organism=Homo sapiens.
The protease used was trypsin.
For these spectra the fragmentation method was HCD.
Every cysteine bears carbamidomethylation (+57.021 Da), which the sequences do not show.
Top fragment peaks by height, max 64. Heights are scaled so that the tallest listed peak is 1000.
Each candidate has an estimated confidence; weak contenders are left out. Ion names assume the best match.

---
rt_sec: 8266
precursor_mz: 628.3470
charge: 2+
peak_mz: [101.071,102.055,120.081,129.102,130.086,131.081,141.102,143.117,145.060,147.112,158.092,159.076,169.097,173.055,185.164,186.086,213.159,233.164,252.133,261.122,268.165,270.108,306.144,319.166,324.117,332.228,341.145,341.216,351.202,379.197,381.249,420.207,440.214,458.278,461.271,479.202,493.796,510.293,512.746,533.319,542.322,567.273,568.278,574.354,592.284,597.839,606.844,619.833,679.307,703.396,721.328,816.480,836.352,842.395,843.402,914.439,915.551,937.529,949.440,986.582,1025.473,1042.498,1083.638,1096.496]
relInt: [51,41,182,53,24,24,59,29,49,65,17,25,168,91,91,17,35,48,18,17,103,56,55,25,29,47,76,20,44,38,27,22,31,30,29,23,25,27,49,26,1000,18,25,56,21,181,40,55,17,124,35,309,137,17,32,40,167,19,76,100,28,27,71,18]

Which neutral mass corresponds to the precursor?
1254.679 Da, the result of (m/z minus 1.00728) times 2.

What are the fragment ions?
147.112: y1 +K
332.228: y3 +GK
461.271: y4 +E
574.354: y5 +L
703.396: y6 +E
816.480: y7 +L
915.551: y8 +V
458.278: y8^2
986.582: y9 +A
493.796: y9^2
1083.638: y10 +P
542.322: y10^2
173.055: b1 +[Carbamyl]-E
270.108: b2 +P
341.145: b3 +A
440.214: b4 +V
129.102: y1-18
130.086: y1-17
533.319: y10-18^2
145.060: a1
619.833: parent-17^2
141.102: PA-28 internal
169.097: PA internal
185.164: VL-28 internal
213.159: VL internal
268.165: PAV internal
381.249: PAVL internal
510.293: PAVLE internal
102.055: immonium E

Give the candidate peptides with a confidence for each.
{"[Carbamyl]-EPAVLELEGKK": 0.99}

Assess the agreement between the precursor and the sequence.
Theoretical m/z = 628.3483, thus error = -2.0 ppm.

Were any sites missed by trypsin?
missed=1; after K10.

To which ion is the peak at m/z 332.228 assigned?
Peak at m/z 332.228, assigned y3: the last 3 residues (GKK), charge 1+.